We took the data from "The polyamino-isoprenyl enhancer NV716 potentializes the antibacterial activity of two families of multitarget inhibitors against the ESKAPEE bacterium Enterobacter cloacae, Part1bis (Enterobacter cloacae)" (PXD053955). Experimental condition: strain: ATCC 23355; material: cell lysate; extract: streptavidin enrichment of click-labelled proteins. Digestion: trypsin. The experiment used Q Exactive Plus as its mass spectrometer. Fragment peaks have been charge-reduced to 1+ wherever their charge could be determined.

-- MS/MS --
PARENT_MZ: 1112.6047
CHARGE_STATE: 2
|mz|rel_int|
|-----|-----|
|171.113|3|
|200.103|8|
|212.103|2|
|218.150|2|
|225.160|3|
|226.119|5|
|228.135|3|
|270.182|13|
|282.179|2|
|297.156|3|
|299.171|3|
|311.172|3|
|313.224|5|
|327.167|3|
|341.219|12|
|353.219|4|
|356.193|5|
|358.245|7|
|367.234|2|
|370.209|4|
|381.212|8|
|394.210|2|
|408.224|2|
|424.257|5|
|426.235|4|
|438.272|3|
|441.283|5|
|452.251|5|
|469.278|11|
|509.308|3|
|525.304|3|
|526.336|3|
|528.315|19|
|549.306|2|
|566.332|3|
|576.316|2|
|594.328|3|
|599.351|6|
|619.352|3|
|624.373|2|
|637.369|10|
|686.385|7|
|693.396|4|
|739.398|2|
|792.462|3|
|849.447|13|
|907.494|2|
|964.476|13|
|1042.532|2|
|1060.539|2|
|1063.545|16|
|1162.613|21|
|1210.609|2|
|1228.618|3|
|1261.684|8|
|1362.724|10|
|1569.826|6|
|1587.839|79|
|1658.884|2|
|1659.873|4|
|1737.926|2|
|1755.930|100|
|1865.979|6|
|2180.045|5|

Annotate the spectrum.
218.150 (y2) | 528.315 (y5) | 599.351 (y6) | 686.385 (y7) | 849.447 (y8) | 964.476 (y9) | 1063.545 (y10) | 1162.613 (y11) | 1261.684 (y12) | 1362.724 (y13) | 1587.839 (y15) | 1658.884 (y16) | 1755.930 (y17) | 171.113 (b2) | 270.182 (b3) | 341.219 (b4) | 469.278 (b5) | 566.332 (b6) | 637.369 (b7) | 1569.826 (y15-H2O) | 1737.926 (y17-H2O) | 1865.979 (y18-H2O) | 452.251 (b5-NH3) | 549.306 (b6-NH3) | 619.352 (b7-H2O) | 313.224 (a4) | 441.283 (a5) | 200.103 (internal AQ) | 212.103 (internal PN) | 226.119 (internal QP) | 228.135 (internal GVA) | 297.156 (internal AQP) | 299.171 (internal VAQ) | 311.172 (internal PNV) | 327.167 (internal PQT) | 356.193 (internal GVAQ) | 394.210 (internal QPAP) | 426.235 (internal PQTV) | 525.304 (internal PQTVV) | 594.328 (internal PAPQTV) | 624.373 (internal PQTVVV)

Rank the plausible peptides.
LGVAQPAPQTVVVDYSAPNVAK
Est. probability: 0.99

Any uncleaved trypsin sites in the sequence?
Zero.